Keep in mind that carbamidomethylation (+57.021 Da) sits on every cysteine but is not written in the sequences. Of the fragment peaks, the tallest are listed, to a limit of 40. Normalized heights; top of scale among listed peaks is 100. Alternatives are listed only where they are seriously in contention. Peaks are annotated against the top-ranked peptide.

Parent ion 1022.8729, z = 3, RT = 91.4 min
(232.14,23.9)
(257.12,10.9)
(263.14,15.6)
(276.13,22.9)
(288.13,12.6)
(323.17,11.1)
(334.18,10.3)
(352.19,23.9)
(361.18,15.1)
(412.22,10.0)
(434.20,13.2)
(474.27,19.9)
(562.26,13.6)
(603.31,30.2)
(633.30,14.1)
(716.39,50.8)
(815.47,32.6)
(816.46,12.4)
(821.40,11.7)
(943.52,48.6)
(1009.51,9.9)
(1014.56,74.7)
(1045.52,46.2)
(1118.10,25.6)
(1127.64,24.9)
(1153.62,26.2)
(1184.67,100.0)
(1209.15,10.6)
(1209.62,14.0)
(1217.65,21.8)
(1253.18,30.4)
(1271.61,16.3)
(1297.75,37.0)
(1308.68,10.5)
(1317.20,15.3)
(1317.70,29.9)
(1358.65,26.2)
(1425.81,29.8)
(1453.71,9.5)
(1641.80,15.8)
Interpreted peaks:
| m/z | ion |
|---|---|
| 232.14 | y2+ +GR |
| 361.18 | y3+ +E |
| 474.27 | y4+ +L |
| 603.31 | y5+ +E |
| 716.39 | y6+ +L |
| 815.47 | y7+ +V |
| 943.52 | y8+ +Q |
| 1014.56 | y9+ +A |
| 1127.64 | y10+ +L |
| 1184.67 | y11+ +G |
| 1297.75 | y12+ +L |
| 1425.81 | y13+ +Q |
| 1118.10 | y21++ |
| 1153.62 | y22++ +A |
| 1217.65 | y23++ +Q |
| 1253.18 | y24++ +A |
| 1317.20 | y25++ +Q |
| 434.20 | b4+ |
| 562.26 | b5+ +Q |
| 633.30 | b6+ +A |
| 1045.52 | b10+ |
| 1271.61 | b12+ +PE |
| 1358.65 | b13+ +S |
| 1641.80 | b16+ +PSV |
| 821.40 | b16++ |
| 1209.15 | y23-NH3++ |
| 1308.68 | y25-NH3++ |
| 288.13 | b3-H2O+ |
| 257.12 | internal-QQ |
| 276.13 | internal-FQ |
| 412.22 | internal-PSVQ |
| 1317.70 | y25++ isotope |
Assignment: ASFQQAQAGRPESPSVQLGLAQVLELEGR
Assignment confidence: 99%
PTMs: none; Precursor error: +2.4 ppm; Matched intensity: 89%; Bond coverage: 20 of 28; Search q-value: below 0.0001; Protein: Tetratricopeptide repeat protein (MXAN_4561, Q1D3P4); Location: 217-245

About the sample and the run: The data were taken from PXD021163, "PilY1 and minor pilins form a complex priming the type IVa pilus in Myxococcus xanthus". Sample: Myxococcus xanthus DK 1622. The sample: strain: DK1622 derivative. Protein cleavage by trypsin. Acquisition instrument: Q Exactive.